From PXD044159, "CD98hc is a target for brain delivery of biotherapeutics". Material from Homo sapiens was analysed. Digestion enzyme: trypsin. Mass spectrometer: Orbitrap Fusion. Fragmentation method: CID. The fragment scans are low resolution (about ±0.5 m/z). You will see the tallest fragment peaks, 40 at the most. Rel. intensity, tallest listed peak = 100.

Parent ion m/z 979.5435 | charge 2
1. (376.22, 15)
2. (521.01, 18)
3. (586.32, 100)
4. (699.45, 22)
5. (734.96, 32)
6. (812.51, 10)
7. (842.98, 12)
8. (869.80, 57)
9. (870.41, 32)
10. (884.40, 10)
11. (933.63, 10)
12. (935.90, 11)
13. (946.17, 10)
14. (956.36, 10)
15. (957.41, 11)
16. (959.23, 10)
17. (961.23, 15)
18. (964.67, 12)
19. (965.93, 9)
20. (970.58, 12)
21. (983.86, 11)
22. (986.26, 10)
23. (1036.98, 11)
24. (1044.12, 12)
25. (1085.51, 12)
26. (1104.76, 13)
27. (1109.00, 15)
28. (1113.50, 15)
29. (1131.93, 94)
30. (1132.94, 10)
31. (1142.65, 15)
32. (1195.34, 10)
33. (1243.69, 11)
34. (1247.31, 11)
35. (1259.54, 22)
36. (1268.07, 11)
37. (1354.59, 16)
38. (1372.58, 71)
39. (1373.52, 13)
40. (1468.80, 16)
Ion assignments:
- y1 +K(tmt), 376.22
- y3 +PL, 586.32
- y4 +L, 699.45
- y5 +L, 812.51
- y7 +LC(cam), 1085.51
- y8 +G, 1142.65
- y9 +T, 1243.69
- y11 +PQ, 1468.80
- y11++, 734.96
- y13++ +TD, 842.98
- b9, 986.26
- b11 +C(cam)L, 1259.54
- b12 +L, 1372.58
- b12-H2O, 1354.59
- parent-H2O++, 970.58
- b12 M+1, 1373.52
Best candidate: C(cam)ITDPQTGLC(cam)LLPLK(tmt)
Est. probability: 90%
Alternative assignments: nothing close
Modified residues: carbamidomethylation on C1, carbamidomethylation on C10 and a TMT 6/10/11-plex tag on K15
Elemental formula: C83[13C]4H149N20[15N]O25S2
Calculated monoisotopic mass: 1957.0579 Da
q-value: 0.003
From protein: Plectin (PLEC, Q15149)
Species: Homo sapiens
Precursor neutral mass: 1957.072 Da
Order taken from the database: C1-I2, T3-D4, P5-Q6, P13-L14